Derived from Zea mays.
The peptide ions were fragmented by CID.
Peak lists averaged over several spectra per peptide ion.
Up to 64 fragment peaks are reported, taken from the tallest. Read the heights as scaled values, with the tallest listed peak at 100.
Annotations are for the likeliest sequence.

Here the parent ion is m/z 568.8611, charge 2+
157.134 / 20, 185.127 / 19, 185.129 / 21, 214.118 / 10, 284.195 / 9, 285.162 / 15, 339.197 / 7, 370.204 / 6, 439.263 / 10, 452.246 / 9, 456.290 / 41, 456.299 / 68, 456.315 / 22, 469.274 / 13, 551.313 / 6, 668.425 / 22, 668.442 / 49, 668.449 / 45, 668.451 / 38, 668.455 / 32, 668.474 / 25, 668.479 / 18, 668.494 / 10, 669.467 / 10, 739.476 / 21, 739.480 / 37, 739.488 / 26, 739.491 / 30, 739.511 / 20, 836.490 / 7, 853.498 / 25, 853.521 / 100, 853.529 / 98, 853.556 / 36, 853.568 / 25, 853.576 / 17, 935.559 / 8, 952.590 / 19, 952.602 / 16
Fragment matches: y4 at 456.290 | y6 +VI at 668.449 | y7 +A at 739.480 | y8 +N at 853.529 | y9 +V at 952.590 | b2 +AL at 185.129 | b3 +V at 284.195 | b5 +NA at 469.274 | y4-NH3 at 439.263 | y8-NH3 at 836.490 | y9-NH3 at 935.559 | b5-NH3 at 452.246 | b6-NH3 at 551.313 | a2 at 157.134
Candidates, best first:
1) ALVNAVIPAIR [near certain, 99%]
Matched intensity: 34%
Backbone bonds with an ion: 5 of 10